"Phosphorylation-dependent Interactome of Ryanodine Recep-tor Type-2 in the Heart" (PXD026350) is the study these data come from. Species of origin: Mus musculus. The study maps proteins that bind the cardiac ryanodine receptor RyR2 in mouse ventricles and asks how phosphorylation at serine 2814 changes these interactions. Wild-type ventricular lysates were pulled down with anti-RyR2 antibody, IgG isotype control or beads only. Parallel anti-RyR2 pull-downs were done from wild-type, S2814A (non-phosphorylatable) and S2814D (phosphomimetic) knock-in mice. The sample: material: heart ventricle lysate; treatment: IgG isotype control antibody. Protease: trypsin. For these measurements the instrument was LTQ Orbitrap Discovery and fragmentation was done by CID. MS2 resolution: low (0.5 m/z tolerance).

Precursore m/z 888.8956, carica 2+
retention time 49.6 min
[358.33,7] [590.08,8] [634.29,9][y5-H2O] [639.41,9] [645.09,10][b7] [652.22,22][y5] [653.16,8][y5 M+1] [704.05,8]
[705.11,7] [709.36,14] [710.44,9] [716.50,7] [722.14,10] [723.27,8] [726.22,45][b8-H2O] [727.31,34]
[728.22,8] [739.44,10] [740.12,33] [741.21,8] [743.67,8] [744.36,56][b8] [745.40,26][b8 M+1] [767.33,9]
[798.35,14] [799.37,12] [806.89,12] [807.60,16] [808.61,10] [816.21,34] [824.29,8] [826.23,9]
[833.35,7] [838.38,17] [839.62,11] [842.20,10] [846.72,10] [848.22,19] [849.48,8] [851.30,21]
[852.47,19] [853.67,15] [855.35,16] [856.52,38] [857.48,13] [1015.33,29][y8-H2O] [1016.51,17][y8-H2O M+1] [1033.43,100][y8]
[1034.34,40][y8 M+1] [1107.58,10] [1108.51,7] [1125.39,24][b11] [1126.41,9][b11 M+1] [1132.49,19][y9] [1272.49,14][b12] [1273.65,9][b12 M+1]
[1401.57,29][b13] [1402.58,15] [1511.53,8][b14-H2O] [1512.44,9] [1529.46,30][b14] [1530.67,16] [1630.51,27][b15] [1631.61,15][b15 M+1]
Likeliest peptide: IEGGSSNVFSM(ox)FEQTQ
Reliability: 99%
PTMs: oxidation on M11
Monoisotopic mass: 1775.7672 Da
Backbone bonds with an ion: 7 of 15
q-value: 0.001
Cleavage: one end was not made by the enzyme